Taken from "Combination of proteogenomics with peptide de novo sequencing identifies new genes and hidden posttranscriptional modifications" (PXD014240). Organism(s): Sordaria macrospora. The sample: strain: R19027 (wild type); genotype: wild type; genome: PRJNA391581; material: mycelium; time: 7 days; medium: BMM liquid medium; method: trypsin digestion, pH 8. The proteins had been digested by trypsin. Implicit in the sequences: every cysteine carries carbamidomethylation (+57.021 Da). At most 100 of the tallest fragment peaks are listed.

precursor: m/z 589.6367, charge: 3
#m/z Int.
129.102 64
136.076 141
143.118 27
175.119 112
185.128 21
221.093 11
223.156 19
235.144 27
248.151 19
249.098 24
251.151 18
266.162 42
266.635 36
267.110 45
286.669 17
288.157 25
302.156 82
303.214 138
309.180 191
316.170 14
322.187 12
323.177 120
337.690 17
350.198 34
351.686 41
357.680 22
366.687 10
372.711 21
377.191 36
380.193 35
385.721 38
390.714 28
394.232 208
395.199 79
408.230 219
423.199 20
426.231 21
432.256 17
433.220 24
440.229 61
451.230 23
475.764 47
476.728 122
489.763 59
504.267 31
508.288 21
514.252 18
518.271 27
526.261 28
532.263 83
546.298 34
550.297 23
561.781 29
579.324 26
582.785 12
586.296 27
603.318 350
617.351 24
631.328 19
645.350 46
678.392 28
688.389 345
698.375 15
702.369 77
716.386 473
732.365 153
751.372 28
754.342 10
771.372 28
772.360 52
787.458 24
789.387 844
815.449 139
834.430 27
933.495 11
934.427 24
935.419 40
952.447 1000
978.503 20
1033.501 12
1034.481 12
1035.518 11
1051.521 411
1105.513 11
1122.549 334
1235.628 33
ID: HKEHIAVYGEGNEKR
Match confidence: 99%
Other contenders: none
Backbone bonds with an ion: 13 of 14
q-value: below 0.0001
Neutral mass: 1765.888 Da
Order not fixed by the main ion series: H1-K2
Peak assignments: 136.076 = immonium Y, 175.119 = y1, 185.128 = internal IA, 221.093 = internal YG, 223.156 = internal HI-CO, 248.151 = b2-H2O, 249.098 = internal EH-H2O, 251.151 = internal HI, 266.162 = b2, 266.635 = b4²⁺, 267.110 = internal EH, 303.214 = y2, 322.187 = internal HIA, 323.177 = b5²⁺, 357.680 = y6-H2O²⁺, 366.687 = y6²⁺, 377.191 = b3-H2O, 380.193 = internal EHI, 395.199 = b3, 408.230 = b7²⁺, 432.256 = y3, 451.230 = internal EHIA, 476.728 = y8²⁺, 489.763 = b8²⁺, 504.267 = a4, 508.288 = internal KEHI, 514.252 = b4-H2O, 518.271 = b9²⁺, 526.261 = y9²⁺, 532.263 = b4, 546.298 = y4, 561.781 = y10²⁺, 582.785 = b10²⁺, 586.296 = y5-NH3, 603.318 = y5, 617.351 = a5, 645.350 = b5, 688.389 = a6, 698.375 = b6-H2O, 716.386 = b6, 732.365 = y6, 751.372 = y13²⁺, 771.372 = y7-H2O, 772.360 = y7-NH3, 787.458 = a7, 789.387 = y7, 815.449 = b7, 934.427 = y8-H2O, 935.419 = y8-NH3, 952.447 = y8, 978.503 = b8, 1033.501 = y9-H2O, 1034.481 = y9-NH3, 1051.521 = y9, 1105.513 = y10-NH3, 1122.549 = y10, 1235.628 = y11